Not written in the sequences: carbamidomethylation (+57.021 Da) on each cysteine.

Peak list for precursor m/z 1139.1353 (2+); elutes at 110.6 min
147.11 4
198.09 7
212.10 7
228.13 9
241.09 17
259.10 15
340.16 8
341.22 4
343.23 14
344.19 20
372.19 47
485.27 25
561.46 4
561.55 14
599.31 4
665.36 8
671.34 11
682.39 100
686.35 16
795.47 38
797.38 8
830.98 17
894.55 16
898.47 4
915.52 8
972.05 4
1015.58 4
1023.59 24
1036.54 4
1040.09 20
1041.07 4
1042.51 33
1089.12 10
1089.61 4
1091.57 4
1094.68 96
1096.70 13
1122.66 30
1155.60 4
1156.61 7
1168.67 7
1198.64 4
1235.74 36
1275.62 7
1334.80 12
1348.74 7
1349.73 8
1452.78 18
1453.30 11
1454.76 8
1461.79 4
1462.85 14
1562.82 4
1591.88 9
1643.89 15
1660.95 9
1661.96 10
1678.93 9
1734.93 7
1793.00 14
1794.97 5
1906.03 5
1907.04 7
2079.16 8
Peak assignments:
ion	m/z
y6	682.39
b3	372.19
y7	795.47
y11	1235.74
b9	1042.51
y10	1122.66
b4	485.27
y9	1023.59
a3	344.19
b2-H2O	241.09
y15-H2O²⁺	830.98
b6	686.35
y8	894.55
b2	259.10
y13	1462.85
y3	343.23
y16	1793.00
y12	1334.80
y15-H2O iso1	1661.96
y15-H2O	1660.95
y14	1591.88
NI internal	228.13
y15	1678.93
b7-H2O	797.38
y6-NH3	665.36
PNQ internal	340.16
PN internal	212.10
y17 iso1	1907.04
y17	1906.03
b5	599.31
NIL internal	341.22
y1	147.11
b10	1155.60
Top candidate: (carb)-TNILNSEQVIVEVLPNQPVK 0.90
Modifications: carbamylation on the N-terminus | Chemical formula: C100H169N27O33 | Calculated mass: 2276.2376 Da | Error: +8.1 ppm | Precursor neutral mass: 2276.256 Da | Stretches of unproven order: T1-N2, P15-Q17, P18-V19

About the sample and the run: Sample: Homo sapiens. Sample conditions: strain: NB4; material: cells; medium: RPMI-1640; method: label-free nanoLC-MS/MS, Q Exactive, Top10 HCD. The protein sample was treated with trypsin for digestion. Spectra were acquired by HCD fragmentation.